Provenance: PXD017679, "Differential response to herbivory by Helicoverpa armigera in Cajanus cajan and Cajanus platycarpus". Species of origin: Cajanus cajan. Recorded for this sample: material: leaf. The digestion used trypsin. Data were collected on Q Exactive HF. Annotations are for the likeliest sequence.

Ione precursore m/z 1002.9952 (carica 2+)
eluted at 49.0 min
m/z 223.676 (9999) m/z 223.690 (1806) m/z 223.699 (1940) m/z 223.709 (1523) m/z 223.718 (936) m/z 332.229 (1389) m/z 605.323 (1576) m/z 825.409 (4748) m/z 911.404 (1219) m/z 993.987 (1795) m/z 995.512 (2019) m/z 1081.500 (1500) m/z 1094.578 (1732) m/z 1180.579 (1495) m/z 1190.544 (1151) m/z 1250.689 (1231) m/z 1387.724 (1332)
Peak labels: 332.229 is y3+ | 605.323 is y6+ | 825.409 is y8+ | 995.512 is y10+ | 1094.578 is y11+ | 1250.689 is y13+ | 1387.724 is y14+ | 911.404 is b9+ | 1081.500 is b11+ | 1180.579 is b12+ | 993.987 is prec-H2O++
Peptide: C(+57.02)GTALDHGVVAVGYGTDKGK (prob. 90%)
Modifications: carbamidomethylation on C1; Theoretical neutral mass: 2003.9735 Da; Error: +1.2 ppm; Share of listed intensity explained: 54%; Cleavages seen: 8 of 19; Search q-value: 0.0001; Neutral mass: 2003.976 Da